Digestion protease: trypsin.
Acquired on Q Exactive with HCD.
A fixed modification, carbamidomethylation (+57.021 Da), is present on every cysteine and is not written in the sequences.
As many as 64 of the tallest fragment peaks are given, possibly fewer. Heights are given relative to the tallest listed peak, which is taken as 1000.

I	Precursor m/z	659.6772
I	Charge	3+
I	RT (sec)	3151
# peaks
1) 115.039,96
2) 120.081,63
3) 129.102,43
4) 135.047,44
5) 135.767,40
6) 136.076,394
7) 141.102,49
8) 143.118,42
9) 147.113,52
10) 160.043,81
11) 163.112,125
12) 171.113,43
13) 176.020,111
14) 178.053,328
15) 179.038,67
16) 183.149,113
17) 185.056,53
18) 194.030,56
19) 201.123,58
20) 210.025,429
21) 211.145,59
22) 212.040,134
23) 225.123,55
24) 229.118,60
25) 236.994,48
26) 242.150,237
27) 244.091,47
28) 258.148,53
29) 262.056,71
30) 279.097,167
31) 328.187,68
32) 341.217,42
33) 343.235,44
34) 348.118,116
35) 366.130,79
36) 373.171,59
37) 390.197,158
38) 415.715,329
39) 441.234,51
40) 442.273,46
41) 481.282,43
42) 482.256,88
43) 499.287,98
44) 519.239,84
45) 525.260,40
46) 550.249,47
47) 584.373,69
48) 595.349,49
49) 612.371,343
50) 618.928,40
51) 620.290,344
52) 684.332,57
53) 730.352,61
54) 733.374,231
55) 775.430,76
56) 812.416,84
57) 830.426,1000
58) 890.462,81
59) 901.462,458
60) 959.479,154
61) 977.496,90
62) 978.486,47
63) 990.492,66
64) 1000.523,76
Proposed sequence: IQVTGIYDSVAPLTENEK (0.99)
Mods: none
Elemental formula: C87H141N21O31
Calculated mass: 1976.0102 Da
Precursor error: -0.2 ppm
Bonds covered: 15 of 17
Measured neutral mass: 1976.010 Da
Marked peaks:
  129.102 y1-H2O
  136.076 Y immonium
  143.118 internal GI-CO
  147.113 y1
  171.113 internal GI
  183.149 internal PL-CO
  201.123 internal VT
  211.145 internal PL
  225.123 b2-NH3
  242.150 b2
  244.091 internal EN
  258.148 y2-H2O
  279.097 internal YD
  341.217 b3
  348.118 internal YDS-H2O
  366.130 internal YDS
  373.171 y3-NH3
  390.197 y3
  415.715 y7++
  441.234 internal PLTE
  442.273 b4
  481.282 b5-H2O
  482.256 b5-NH3
  499.287 b5
  519.239 y4
  584.373 a6
  595.349 b6-NH3
  612.371 b6
  620.290 y5
  733.374 y6
  775.430 b7
  812.416 y7-H2O
  830.426 y7
  890.462 b8
  901.462 y8
  959.479 b9-H2O
  977.496 b9
  1000.523 y9